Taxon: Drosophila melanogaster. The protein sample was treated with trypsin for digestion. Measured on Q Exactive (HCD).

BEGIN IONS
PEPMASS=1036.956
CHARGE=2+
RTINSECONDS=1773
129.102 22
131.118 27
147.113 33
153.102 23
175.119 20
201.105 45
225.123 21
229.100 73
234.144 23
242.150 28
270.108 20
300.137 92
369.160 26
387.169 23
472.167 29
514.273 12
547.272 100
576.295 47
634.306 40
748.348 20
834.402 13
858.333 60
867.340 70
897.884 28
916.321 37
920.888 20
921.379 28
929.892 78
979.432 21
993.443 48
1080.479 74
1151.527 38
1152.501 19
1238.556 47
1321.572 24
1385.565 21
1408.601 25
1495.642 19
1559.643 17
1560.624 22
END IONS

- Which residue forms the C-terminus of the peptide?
  Lysine, written K.

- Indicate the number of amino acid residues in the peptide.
  It contains 21 residues.

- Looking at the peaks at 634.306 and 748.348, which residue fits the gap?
  The gap amounts to 114.042; the matching residue is asparagine (N) at residue mass 114.043.

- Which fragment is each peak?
  - y1 +K, 147.11
- y5, 547.27
- y6 +S, 634.31
- y7 +N, 748.35
- y12, 1151.53
- y13 +S, 1238.56
- y14 +M(ox), 1385.57
- y16 +SS, 1559.64
- y19++ +PMA, 929.89
- b5, 514.27
- b10, 993.44
- b11 +S, 1080.48
- y1-H2O, 129.10
- y19-H2O++, 920.89
- y19-NH3++, 921.38
- internal PM-CO, 201.11
- internal PM, 229.10
- internal PMA, 300.14
- internal PMAS, 387.17

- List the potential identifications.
  ITPMASSM(ox)SASGSTNSPSSEK, probability 0.99

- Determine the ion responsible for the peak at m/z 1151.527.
  The signal at m/z 1151.527 is annotated y12: the last 12 residues (ASGSTNSPSSEK), charge 1+.